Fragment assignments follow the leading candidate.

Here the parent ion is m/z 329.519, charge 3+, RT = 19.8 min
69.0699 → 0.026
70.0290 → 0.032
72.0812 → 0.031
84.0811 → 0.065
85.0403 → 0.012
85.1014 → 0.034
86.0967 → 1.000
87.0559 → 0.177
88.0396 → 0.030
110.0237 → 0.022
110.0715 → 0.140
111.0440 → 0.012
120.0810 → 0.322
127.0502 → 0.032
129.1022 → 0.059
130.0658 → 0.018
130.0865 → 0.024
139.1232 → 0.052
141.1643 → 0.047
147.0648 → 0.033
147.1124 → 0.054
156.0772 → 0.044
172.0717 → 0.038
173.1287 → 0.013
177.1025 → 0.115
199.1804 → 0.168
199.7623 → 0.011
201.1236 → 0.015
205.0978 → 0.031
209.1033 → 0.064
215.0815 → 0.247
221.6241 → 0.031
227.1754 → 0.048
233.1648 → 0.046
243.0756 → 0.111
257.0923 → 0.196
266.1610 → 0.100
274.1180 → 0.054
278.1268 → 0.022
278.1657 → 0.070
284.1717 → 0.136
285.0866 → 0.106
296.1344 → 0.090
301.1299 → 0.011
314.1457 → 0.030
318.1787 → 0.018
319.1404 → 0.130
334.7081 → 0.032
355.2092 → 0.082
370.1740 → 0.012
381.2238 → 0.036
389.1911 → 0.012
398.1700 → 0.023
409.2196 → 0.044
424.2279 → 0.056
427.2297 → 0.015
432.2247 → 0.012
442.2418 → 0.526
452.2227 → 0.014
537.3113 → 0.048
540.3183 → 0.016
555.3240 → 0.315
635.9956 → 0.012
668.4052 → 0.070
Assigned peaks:
147.1124 → y1
284.1717 → y2
355.2092 → y3
442.2418 → y4
221.6241 → y4(2+)
555.3240 → y5
278.1657 → y5(2+)
668.4052 → y6
334.7081 → y6(2+)
172.0717 → b2
319.1404 → b3
432.2247 → b4
129.1022 → y1-18
130.0865 → y1-17
266.1610 → y2-18
424.2279 → y4-18
537.3113 → y5-18
301.1299 → b3-18
87.0559 → a1
173.1287 → int. LS-28
177.1025 → int. GF-28
199.1804 → int. IL-28
201.1236 → int. LS
205.0978 → int. GF
209.1033 → int. AH
227.1754 → int. IL
278.1268 → int. SAH-18
296.1344 → int. SAH
318.1787 → int. GFI
409.2196 → int. LSAH
84.0811 → imm. K-17
86.0967 → imm. L/I
110.0715 → imm. H
120.0810 → imm. F
Matches:
- NGFILSAHK - 99%
Modified residues: none; Elemental formula: C45H71N13O12; Monoisotopic mass: 985.5345 Da; Matched intensity: 75%; Cleavages seen: 7 of 8; Observed mass: 985.535 Da

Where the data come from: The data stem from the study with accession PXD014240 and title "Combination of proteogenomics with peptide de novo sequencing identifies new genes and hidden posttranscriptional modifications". Taxonomy: Sordaria macrospora. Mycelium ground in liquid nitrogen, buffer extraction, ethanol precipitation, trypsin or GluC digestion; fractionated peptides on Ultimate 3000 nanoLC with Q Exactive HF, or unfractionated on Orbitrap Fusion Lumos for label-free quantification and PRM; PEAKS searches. Sample conditions: strain: R19027 (wild type); genotype: wild type; genome: PRJNA391581; material: mycelium; time: 7 days; medium: BMM liquid medium; method: trypsin digestion, pH 8. Peptides were generated by digestion with trypsin.